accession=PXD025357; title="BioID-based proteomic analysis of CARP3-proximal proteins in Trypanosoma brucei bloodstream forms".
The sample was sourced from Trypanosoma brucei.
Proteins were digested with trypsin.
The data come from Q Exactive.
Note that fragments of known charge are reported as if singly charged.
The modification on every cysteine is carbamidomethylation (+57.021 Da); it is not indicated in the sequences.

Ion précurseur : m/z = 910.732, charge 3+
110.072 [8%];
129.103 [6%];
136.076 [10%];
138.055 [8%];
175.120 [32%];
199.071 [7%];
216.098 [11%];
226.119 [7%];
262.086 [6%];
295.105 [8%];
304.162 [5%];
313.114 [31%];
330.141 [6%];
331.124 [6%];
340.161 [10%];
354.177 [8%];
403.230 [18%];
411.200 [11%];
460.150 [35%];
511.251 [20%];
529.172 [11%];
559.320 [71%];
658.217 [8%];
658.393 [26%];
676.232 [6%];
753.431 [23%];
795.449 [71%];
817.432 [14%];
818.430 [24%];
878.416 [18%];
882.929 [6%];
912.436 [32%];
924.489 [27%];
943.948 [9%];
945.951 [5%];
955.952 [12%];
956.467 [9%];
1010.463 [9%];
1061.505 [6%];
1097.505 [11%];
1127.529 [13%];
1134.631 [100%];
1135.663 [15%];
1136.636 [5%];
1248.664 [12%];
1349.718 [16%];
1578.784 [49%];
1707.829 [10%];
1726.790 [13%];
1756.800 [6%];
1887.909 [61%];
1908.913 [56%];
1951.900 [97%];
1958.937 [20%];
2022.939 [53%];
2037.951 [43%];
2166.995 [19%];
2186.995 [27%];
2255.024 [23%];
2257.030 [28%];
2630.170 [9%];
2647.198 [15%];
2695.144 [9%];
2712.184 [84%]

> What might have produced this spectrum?
QSNM[Oxidation]SEESGGEGGDTNPLEHVGVVER, probability 0.99

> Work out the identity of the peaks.
175.120 y1+, 304.162 y2+, 403.230 y3+, 559.320 y5+, 658.393 y6+, 795.449 y7+, 924.489 y8+, 1134.631 y10+, 1248.664 y11+, 1349.718 y12+, 1578.784 y15+, 1707.829 y16+, 882.929 y17++, 1908.913 y19+, 2037.951 y20+, 2166.995 y21+, 216.098 b2+, 330.141 b3+, 945.951 y19-H2O++, 1010.463 y20-H2O++, 199.071 b2-NH3+, 313.114 b3-NH3+, 460.150 b4-NH3+, 676.232 b6-NH3+, 262.086 int NM[Oxidation], 331.124 int DTN, 110.072 H immonium

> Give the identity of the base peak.
The annotation at m/z 1134.631 is y10+, which stands for the last 10 residues (PLEHVGVVER), charge 1+.